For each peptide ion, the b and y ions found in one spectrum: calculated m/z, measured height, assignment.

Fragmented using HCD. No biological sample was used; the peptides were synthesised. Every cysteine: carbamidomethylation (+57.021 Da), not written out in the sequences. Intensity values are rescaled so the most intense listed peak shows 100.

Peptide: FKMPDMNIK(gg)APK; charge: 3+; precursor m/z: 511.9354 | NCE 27
peak 557.34 / 100 = y4
peak 244.17 / 44 = y2
peak 315.20 / 41 = y3
peak 629.82 / 32 = y10++
peak 276.17 / 30 = b2
peak 670.42 / 30 = y5
peak 864.37 / 30 = b7
peak 564.30 / 29 = y9++
peak 619.29 / 24 = b5
peak 407.21 / 22 = b3
peak 784.47 / 21 = y6
peak 750.33 / 12 = b6
peak 693.87 / 11 = y11++
peak 432.69 / 10 = b7++
peak 147.11 / 9 = y1
peak 335.72 / 7 = y5++
peak 977.46 / 6 = b8
peak 310.15 / 5 = b5++
peak 458.26 / 5 = y7++
peak 610.30 / 5 = b9++
peak 279.17 / 4 = y4++
peak 392.74 / 4 = y6++
peak 489.23 / 3 = b8++
peak 645.82 / 3 = b10++
peak 915.51 / 3 = y7
peak 1030.54 / 3 = y8
peak 1127.59 / 3 = y9
peak 375.67 / 2 = b6++
peak 504.26 / 2 = b4

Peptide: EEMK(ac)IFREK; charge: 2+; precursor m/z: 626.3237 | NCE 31
peak 692.41 / 100 = y5
peak 579.32 / 93 = y4
peak 497.28 / 63 = y7++
peak 862.51 / 58 = y6
peak 993.55 / 49 = y7
peak 259.09 / 37 = b2
peak 432.26 / 34 = y3
peak 431.76 / 20 = y6++
peak 561.80 / 15 = y8++
peak 147.11 / 10 = y1
peak 560.24 / 10 = b4
peak 1105.53 / 10 = b8
peak 976.49 / 9 = b7
peak 276.16 / 6 = y2
peak 673.32 / 4 = b5
peak 390.13 / 3 = b3
peak 1122.60 / 3 = y8

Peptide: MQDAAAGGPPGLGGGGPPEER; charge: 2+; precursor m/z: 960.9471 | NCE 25
peak 1219.61 / 100 = y13
peak 1333.65 / 99 = y15
peak 1404.69 / 63 = y16
peak 1276.63 / 52 = y14
peak 610.31 / 44 = y13++
peak 855.40 / 43 = y9
peak 702.29 / 31 = b8
peak 1122.55 / 26 = y12
peak 1475.72 / 24 = y17
peak 627.31 / 22 = y5
peak 517.21 / 20 = b5
peak 588.24 / 17 = b6
peak 1066.50 / 17 = b12
peak 1661.79 / 15 = y19
peak 260.11 / 14 = b2
peak 375.13 / 14 = b3
peak 446.17 / 14 = b4
peak 1025.50 / 14 = y11
peak 1294.58 / 14 = b16
peak 645.27 / 13 = b7
peak 831.40 / 13 = y19++
peak 798.37 / 12 = y8
peak 773.88 / 10 = y18++
peak 175.12 / 6 = y1
peak 702.85 / 6 = y16++
peak 1180.54 / 6 = b14
peak 738.37 / 5 = y17++
peak 741.35 / 5 = y7
peak 968.48 / 5 = y10
peak 953.41 / 4 = b11
peak 1123.52 / 4 = b13

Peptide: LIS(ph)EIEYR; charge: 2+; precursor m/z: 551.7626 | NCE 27
peak 876.35 / 100 = y6
peak 227.18 / 37 = b2
peak 467.22 / 30 = y3
peak 580.31 / 27 = y4
peak 338.18 / 25 = y2
peak 709.35 / 17 = y5
peak 495.22 / 13 = y7++
peak 175.12 / 9 = y1
peak 394.17 / 8 = b3
peak 989.43 / 4 = y7
peak 523.22 / 3 = b4

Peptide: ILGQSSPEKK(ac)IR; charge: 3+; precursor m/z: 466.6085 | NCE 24
peak 586.32 / 100 = b6
peak 642.87 / 36 = y11++
peak 227.18 / 8 = b2
peak 493.79 / 3 = y8++
peak 812.50 / 3 = y6
peak 406.75 / 2 = y6++
peak 557.81 / 2 = y9++
peak 450.27 / 1 = y7++
peak 986.56 / 1 = y8

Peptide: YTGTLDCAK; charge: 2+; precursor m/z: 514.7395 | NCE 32
peak 764.36 / 100 = y7
peak 865.41 / 35 = y8
peak 265.12 / 23 = b2
peak 493.21 / 17 = y4
peak 606.29 / 17 = y5
peak 378.18 / 15 = y3
peak 707.34 / 11 = y6
peak 247.11 / 6 = y4++
peak 147.11 / 3 = y1
peak 218.15 / 3 = y2
peak 433.21 / 1 = y8++

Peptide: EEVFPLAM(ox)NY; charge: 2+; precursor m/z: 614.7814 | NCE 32
peak 259.09 / 100 = b2
peak 724.33 / 83 = y6
peak 358.16 / 49 = b3
peak 182.08 / 45 = y1
peak 296.12 / 35 = y2
peak 443.16 / 18 = y3
peak 786.40 / 17 = b7
peak 514.20 / 14 = y4
peak 871.40 / 13 = y7
peak 505.23 / 9 = b4
peak 602.28 / 9 = b5
peak 715.37 / 6 = b6